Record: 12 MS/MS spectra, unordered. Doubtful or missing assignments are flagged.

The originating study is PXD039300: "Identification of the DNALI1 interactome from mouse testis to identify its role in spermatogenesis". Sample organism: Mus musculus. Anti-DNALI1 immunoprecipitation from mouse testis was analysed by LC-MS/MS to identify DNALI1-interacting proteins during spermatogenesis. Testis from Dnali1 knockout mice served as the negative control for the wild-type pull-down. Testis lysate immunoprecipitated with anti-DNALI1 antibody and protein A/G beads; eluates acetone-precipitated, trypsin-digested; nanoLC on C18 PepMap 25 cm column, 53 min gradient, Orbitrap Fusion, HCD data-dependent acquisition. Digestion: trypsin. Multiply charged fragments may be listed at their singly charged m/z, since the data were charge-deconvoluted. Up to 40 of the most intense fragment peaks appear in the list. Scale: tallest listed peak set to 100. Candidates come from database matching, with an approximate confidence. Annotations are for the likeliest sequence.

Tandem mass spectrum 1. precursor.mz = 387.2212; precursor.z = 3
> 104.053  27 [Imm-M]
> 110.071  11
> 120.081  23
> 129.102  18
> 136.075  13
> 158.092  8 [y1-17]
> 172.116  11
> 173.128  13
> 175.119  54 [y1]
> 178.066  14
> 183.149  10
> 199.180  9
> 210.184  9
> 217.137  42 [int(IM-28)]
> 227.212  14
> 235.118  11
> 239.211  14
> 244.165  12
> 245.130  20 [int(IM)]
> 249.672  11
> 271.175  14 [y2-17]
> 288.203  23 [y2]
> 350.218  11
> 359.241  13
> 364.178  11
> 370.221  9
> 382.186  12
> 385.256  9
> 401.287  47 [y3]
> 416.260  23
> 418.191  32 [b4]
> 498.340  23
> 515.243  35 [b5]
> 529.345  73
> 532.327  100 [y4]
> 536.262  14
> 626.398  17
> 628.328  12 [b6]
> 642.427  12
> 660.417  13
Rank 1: SKSDPIMLLR 0.99
Mass error: -1.1 ppm; Explained intensity: 49%; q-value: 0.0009

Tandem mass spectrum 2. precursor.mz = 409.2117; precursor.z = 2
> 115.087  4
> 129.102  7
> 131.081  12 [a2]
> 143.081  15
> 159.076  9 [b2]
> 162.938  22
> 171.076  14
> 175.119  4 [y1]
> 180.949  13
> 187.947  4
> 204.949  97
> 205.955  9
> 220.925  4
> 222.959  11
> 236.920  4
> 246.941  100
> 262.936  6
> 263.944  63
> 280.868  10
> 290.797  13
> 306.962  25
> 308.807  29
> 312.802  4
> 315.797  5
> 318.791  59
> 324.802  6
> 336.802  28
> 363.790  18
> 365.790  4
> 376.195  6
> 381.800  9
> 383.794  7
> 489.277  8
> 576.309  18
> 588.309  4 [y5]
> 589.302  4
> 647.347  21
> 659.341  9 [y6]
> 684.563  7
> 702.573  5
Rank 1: ASASTPQR 0.90
Mass error: -0.2 ppm; Explained intensity: 5%; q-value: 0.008

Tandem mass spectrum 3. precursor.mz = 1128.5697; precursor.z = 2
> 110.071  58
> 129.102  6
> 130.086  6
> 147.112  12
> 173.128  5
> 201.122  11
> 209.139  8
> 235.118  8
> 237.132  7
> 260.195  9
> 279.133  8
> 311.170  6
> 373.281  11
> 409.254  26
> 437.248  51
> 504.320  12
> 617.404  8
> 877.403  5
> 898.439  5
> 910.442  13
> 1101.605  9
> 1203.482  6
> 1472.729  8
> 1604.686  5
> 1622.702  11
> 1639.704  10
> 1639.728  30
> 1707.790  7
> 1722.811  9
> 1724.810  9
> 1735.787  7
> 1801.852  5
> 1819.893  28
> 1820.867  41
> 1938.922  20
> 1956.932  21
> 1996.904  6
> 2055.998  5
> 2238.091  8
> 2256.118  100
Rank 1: unidentified

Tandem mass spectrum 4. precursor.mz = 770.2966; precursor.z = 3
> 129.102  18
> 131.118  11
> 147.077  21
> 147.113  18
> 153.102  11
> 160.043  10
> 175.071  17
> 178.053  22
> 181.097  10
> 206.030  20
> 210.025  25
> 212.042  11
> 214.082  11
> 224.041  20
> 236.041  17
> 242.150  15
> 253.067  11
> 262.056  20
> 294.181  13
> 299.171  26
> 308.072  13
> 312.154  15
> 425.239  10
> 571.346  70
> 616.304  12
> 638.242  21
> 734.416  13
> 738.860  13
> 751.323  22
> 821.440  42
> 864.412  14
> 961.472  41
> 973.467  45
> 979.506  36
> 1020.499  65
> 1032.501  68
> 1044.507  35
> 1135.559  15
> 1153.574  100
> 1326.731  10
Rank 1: not identified

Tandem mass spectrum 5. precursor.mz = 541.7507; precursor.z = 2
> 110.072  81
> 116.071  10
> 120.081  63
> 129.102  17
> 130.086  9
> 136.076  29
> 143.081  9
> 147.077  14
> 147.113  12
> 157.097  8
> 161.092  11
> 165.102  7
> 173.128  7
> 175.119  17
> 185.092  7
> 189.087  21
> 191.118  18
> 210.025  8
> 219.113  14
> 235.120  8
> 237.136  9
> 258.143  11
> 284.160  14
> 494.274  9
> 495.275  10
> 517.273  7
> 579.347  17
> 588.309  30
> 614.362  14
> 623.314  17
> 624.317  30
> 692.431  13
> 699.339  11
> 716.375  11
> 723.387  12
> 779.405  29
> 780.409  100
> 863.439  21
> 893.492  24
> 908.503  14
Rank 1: unidentified

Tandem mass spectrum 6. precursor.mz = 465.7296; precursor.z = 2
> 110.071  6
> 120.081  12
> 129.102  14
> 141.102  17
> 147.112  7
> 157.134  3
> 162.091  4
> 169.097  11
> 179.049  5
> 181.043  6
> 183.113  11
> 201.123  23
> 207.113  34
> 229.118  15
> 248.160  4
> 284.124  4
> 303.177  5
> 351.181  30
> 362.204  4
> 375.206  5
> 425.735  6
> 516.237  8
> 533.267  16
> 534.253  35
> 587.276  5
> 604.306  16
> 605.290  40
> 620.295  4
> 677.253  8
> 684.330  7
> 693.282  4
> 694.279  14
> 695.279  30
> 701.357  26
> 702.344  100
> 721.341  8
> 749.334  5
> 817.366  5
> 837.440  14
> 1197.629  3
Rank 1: none found

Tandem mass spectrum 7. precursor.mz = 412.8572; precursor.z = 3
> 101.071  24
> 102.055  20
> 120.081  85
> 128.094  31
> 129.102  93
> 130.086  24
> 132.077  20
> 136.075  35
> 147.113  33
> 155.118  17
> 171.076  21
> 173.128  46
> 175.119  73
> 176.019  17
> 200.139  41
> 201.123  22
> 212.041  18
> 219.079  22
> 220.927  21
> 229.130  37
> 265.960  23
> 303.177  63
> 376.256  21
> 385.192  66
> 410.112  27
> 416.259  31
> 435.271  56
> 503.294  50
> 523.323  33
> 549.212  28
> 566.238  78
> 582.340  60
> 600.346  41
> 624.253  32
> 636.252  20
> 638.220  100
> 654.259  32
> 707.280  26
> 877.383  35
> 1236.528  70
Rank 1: unassigned

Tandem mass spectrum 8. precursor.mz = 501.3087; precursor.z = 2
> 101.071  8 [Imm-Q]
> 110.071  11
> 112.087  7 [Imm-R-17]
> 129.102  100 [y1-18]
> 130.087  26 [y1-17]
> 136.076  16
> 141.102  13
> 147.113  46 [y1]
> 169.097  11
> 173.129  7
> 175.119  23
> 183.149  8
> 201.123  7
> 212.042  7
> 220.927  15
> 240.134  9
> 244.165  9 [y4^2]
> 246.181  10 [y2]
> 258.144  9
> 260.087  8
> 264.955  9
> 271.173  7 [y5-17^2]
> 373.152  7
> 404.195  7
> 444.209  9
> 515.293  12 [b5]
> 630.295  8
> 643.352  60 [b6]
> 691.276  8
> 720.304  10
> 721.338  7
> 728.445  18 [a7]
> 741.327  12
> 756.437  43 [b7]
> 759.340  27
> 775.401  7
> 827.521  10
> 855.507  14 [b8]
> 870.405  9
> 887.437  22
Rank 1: RSTVAQLVK 0.70

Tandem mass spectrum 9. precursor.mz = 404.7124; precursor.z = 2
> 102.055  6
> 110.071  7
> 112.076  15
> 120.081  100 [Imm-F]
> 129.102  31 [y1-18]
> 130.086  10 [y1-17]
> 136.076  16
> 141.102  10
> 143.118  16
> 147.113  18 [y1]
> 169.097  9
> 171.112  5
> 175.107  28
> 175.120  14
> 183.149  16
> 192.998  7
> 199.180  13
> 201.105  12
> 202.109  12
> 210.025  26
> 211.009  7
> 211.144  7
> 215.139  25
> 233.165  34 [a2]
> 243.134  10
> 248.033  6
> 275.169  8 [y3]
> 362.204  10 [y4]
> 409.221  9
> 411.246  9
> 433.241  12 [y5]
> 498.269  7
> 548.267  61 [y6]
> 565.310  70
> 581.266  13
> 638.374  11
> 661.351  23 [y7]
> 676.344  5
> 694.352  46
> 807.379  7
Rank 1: FLDASGAK 0.98
Mass error: -3.0 ppm; Explained intensity: 41%; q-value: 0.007

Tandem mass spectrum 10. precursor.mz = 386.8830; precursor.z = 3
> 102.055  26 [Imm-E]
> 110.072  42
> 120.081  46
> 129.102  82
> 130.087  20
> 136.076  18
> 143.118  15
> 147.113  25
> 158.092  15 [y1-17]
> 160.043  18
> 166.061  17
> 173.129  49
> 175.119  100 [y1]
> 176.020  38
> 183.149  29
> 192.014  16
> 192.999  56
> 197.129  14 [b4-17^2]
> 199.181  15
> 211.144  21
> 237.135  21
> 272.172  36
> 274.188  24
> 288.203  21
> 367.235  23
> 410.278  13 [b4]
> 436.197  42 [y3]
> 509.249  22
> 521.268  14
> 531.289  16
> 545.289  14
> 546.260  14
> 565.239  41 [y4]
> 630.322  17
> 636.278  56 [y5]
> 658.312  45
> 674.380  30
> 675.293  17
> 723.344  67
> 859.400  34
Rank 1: AKPIIAETC[+57.0215]R 0.85
Mass error: +3.9 ppm; Explained intensity: 25%; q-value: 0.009

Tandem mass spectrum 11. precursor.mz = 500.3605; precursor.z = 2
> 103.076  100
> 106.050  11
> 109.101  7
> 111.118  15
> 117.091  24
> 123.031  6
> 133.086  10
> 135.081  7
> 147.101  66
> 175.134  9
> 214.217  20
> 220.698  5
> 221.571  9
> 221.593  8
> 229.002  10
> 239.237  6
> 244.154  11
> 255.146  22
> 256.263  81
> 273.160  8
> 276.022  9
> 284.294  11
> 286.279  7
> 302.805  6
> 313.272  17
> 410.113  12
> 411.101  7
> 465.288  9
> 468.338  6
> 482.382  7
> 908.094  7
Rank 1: no confident match

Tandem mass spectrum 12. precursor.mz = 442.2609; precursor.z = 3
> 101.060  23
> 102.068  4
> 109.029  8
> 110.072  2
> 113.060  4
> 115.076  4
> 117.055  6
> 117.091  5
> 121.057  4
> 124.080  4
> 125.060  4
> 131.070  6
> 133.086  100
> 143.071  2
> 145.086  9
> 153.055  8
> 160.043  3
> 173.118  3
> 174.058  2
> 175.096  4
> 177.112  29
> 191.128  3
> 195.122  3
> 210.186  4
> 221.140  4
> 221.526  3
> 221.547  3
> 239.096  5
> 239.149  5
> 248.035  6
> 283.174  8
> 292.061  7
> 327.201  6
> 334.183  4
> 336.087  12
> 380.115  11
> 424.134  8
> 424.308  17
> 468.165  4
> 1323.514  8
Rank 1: no reliable match